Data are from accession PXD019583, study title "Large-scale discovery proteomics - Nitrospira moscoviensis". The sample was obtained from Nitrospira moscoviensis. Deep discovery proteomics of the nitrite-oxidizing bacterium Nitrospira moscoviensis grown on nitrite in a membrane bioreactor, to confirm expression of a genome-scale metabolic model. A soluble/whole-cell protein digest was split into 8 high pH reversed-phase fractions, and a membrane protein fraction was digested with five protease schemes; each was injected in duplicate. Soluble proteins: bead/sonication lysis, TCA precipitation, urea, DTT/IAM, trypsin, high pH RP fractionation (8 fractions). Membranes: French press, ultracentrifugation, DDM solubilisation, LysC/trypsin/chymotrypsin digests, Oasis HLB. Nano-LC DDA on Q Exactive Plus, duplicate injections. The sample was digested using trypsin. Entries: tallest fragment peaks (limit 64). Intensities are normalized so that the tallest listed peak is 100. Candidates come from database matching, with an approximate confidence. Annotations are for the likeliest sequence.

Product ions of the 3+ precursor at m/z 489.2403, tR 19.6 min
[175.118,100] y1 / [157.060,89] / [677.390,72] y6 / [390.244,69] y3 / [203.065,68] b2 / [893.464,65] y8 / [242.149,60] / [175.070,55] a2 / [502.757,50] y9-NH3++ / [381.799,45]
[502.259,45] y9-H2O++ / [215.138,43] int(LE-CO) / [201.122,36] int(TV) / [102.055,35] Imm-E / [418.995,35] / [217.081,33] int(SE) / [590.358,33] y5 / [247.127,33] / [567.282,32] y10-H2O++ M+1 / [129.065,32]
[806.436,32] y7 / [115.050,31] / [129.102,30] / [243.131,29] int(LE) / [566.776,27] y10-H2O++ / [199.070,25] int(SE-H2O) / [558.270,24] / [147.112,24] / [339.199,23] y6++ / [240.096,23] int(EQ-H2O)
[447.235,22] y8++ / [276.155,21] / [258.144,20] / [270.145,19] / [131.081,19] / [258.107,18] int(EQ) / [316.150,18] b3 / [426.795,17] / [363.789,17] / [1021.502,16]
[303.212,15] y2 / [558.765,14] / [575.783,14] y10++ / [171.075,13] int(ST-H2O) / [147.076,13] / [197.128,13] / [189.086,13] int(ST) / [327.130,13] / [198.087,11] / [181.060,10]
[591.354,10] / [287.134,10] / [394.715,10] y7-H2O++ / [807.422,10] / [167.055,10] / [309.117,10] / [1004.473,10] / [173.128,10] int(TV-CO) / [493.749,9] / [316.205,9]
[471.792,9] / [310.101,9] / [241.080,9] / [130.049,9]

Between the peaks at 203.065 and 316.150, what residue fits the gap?
Gap: 113.085 | Match: leucine or isoleucine (L/I) | Residue mass: 113.084

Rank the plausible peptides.
SDLEQSESTVSKR, probability 99%

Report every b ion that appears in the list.
b2 and b3.